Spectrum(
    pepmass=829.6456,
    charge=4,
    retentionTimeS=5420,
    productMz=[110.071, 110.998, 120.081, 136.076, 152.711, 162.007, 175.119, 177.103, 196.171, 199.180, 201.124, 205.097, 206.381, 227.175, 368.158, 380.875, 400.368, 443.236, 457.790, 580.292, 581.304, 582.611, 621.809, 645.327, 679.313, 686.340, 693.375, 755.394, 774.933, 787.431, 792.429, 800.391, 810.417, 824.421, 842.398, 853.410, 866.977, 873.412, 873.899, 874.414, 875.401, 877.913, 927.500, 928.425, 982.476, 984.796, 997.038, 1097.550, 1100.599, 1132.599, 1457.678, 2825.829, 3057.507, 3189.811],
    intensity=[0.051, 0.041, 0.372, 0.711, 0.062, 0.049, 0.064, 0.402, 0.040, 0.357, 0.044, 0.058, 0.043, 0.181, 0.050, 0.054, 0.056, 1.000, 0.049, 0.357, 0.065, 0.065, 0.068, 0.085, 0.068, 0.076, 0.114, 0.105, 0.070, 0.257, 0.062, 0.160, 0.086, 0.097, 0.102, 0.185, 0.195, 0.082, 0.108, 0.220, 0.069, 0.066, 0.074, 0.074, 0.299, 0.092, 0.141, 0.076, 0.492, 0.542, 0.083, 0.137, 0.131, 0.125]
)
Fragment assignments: 110.071 H immonium, 120.081 F immonium, 136.076 Y immonium, 175.119 y1, 177.103 a2, 201.124 int. SL, 205.097 b2, 368.158 b3, 443.236 y5, 580.292 y6, 582.611 y16^3+, 621.809 y12^2+, 679.313 b6-H2O, 693.375 y7, 824.421 y8, 853.410 b7, 873.412 y16^2+, 982.476 y10, 1457.678 b13
Possible identities:
#1 GFYSLERPGDFSTIM[Oxidation]DIQM[Oxidation]LSAMIHPGGGR, probability 0.90
Monoisotopic mass: 3314.5522 Da
Bonds covered: 12 of 29
Source protein: Male fertility factor kl3 (kl-3, A8Y5B7)
Organism: Drosophila melanogaster
Stretches of unproven order: G1-F2, S4-R7, P8-T13, M15-Q18, M19-L20, S21-A22, P26-G29

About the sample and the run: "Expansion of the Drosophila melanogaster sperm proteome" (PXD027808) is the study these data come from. Taxon: Drosophila melanogaster. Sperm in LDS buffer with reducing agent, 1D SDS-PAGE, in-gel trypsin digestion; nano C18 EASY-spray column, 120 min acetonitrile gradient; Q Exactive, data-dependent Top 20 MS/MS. Sample details: strain: w1118; material: sperm from seminal vesicles; time: 7 days old; medium: cornmeal medium. The proteins had been digested by trypsin. The spectra were recorded on Q Exactive.